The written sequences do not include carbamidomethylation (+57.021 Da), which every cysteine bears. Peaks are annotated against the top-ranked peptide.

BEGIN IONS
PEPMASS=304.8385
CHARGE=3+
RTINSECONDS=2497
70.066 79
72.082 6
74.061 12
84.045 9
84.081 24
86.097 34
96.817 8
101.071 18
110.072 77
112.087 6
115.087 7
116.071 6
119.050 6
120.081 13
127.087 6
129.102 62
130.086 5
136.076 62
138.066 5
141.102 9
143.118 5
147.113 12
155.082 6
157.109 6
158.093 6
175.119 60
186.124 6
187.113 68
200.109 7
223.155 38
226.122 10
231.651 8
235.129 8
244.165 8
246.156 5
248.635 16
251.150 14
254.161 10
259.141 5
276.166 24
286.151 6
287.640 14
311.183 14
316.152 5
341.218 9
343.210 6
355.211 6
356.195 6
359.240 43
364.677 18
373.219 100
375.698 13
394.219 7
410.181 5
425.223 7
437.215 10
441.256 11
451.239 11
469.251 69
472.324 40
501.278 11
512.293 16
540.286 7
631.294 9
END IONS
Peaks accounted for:
immonium P	70.07
immonium T	74.06
immonium R-NH3	112.09
int. PG-CO	127.09
int. PG	155.08
y1-H2O	157.11
y1-NH3	158.09
y1	175.12
y3++	187.11
b5-H2O++	226.12
b5++	235.13
b2	254.16
y2-NH3	259.14
y2	276.17
b3	311.18
y3-H2O	355.21
y3-NH3	356.20
y3	373.22
b4-H2O	394.22
a5	441.26
b5-H2O	451.24
b5	469.25
y5	501.28
a6	512.29
b6	540.29
Proposed sequence: RPGTGAPTR 99%
Elemental formula: C37H65N15O12
Precursor neutral mass: 911.494 Da
Stretches of unproven order: R1-P2

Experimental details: Experimental condition: organism: Synechococcus; treatment: uninfected. The enzyme used for digestion was trypsin. Fragmentation: HCD; instrument: Q Exactive.